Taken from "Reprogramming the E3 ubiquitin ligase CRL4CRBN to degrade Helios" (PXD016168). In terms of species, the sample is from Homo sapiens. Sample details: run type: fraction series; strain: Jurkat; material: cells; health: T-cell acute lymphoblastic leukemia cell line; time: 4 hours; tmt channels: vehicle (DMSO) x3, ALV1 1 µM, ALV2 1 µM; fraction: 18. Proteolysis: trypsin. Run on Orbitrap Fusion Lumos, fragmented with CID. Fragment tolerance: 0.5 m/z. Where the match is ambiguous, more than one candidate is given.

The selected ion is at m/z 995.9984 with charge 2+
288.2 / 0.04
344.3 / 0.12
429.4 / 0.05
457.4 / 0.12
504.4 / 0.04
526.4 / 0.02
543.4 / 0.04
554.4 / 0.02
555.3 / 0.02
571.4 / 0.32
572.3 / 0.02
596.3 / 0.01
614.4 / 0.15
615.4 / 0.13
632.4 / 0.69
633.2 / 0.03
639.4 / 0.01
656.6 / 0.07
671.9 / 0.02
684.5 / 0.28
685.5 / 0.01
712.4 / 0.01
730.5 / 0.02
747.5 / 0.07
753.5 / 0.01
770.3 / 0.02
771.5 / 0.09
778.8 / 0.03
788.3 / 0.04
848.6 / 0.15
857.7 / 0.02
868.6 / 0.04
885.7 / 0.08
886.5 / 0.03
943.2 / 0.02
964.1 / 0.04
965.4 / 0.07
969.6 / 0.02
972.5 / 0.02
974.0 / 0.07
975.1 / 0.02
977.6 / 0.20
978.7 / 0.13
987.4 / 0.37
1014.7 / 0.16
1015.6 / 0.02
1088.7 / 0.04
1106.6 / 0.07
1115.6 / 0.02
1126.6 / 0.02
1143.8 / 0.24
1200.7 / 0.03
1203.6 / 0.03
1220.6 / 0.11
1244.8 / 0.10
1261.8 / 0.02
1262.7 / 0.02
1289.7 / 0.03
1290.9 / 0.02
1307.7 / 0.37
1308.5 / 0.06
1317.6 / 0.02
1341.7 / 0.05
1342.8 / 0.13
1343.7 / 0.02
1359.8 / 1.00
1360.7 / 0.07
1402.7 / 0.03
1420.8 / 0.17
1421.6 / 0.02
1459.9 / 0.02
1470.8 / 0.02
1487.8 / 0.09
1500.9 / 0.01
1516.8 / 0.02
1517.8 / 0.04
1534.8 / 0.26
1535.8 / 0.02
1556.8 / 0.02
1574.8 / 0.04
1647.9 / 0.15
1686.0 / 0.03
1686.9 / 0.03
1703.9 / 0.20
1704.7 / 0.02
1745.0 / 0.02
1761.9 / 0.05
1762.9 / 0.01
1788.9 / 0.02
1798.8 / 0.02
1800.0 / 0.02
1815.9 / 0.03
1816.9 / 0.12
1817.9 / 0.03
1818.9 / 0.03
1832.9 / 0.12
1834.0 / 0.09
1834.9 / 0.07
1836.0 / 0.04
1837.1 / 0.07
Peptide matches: {"[TMT6plex]-NLNLSNEETDQSEIR": 0.99}
Molecular formula: C78[13C]4H136N23[15N]O33
Monoisotopic mass: 1989.9806 Da
Protein's organism: Homo sapiens
Precursor neutral mass: 1989.982 Da
Assigned peaks:
| m/z | ion |
|---|---|
| 288.2 | y2 |
| 344.3 | b1 |
| 429.4 | a2 |
| 457.4 | b2 |
| 504.4 | y4 |
| 543.4 | a3 |
| 571.4 | b3 |
| 572.3 | b3 M+1 |
| 614.4 | y5-H2O |
| 632.4 | y5 |
| 656.6 | a4 |
| 684.5 | b4 |
| 685.5 | b4 M+1 |
| 747.5 | y6 |
| 753.5 | b5-H2O |
| 771.5 | b5 |
| 848.6 | y7 |
| 857.7 | a6 |
| 868.6 | b6-NH3 |
| 885.7 | b6 |
| 886.5 | b6 M+1 |
| 977.6 | y8 |
| 978.7 | y8 M+1 |
| 987.4 | precursor-H2O 2+ |
| 1014.7 | b7 |
| 1015.6 | b7 M+1 |
| 1088.7 | y9-H2O |
| 1106.6 | y9 |
| 1126.6 | b8-NH3 |
| 1143.8 | b8 |
| 1203.6 | y10-NH3 |
| 1220.6 | y10 |
| 1244.8 | b9 |
| 1289.7 | y11-H2O |
| 1290.9 | y11-H2O M+1 |
| 1307.7 | y11 |
| 1341.7 | b10-H2O |
| 1342.8 | b10-NH3 |
| 1343.7 | b10-NH3 M+1 |
| 1359.8 | b10 |
| 1360.7 | b10 M+1 |
| 1402.7 | y12-H2O |
| 1420.8 | y12 |
| 1421.6 | y12 M+1 |
| 1470.8 | b11-NH3 |
| 1487.8 | b11 |
| 1516.8 | y13-H2O |
| 1517.8 | y13-NH3 |
| 1534.8 | y13 |
| 1535.8 | y13 M+1 |
| 1574.8 | b12 |
| 1647.9 | y14 |
| 1686.0 | b13-H2O |
| 1703.9 | b13 |
| 1704.7 | b13 M+1 |
| 1788.9 | a14 |
| 1816.9 | b14 |
| 1817.9 | b14 M+1 |